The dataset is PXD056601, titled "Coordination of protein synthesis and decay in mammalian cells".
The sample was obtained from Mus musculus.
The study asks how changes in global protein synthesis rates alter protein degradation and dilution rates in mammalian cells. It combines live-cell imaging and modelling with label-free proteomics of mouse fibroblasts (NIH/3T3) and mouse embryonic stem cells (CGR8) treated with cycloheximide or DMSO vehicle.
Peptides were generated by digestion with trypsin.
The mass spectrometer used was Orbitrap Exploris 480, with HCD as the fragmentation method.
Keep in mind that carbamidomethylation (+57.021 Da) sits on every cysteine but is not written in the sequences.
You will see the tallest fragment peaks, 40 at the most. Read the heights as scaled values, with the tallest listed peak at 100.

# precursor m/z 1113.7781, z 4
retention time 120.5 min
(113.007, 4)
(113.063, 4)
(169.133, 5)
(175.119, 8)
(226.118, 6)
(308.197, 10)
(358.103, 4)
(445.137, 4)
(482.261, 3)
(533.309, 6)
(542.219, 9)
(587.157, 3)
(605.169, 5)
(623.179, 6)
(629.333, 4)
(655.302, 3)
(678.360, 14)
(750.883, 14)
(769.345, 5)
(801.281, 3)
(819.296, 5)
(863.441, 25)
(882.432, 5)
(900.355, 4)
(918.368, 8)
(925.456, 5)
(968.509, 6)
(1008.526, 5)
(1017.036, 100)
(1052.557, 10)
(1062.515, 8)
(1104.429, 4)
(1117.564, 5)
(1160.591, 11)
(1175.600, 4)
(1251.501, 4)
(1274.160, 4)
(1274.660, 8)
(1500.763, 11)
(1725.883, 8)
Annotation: 175.119 = y1; 925.456 = y7; 1062.515 = y8; 1175.600 = y9; 1274.660 = y10; 1500.763 = y12; 750.883 = y12^2+; 1725.883 = y14; 863.441 = y14^2+; 968.509 = y16^2+; 1017.036 = y17^2+; 678.360 = y17^3+; 1052.557 = y18^2+; 1160.591 = y20^2+; 1274.160 = y22^2+; 623.179 = b5; 819.296 = b7; 918.368 = b8; 1104.429 = b10; 1251.501 = b11; 1008.526 = y17-17^2+; 358.103 = b3-18; 445.137 = b4-18; 605.169 = b5-18; 900.355 = b8-18; 226.118 = PQ internal; 308.197 = PPL internal; 482.261 = PVVGE internal; 533.309 = PPLPQ internal; 542.219 = PSQND internal; 629.333 = PVVGEF internal; 655.302 = PSQNDI internal
Best hit: EMDSCPVVGEFPSQNDINLSEAPPLPQPEVIHNMTEFKR
Confidence in the match: fairly high, 90%
Alternatives: nothing close
Modified residues: only the fixed ones; Formula: C193H299N51O64S3; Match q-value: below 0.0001; Source protein: Insulin-degrading enzyme (Ide, Q9JHR7); Measured neutral mass: 4451.083 Da; Order not shown by the fragments: E1-C5, P6-V7, G9-E10, P12-I17, N18-L19, S20-E21, P24-L25, P26-Q27, P28-E29, N33-K38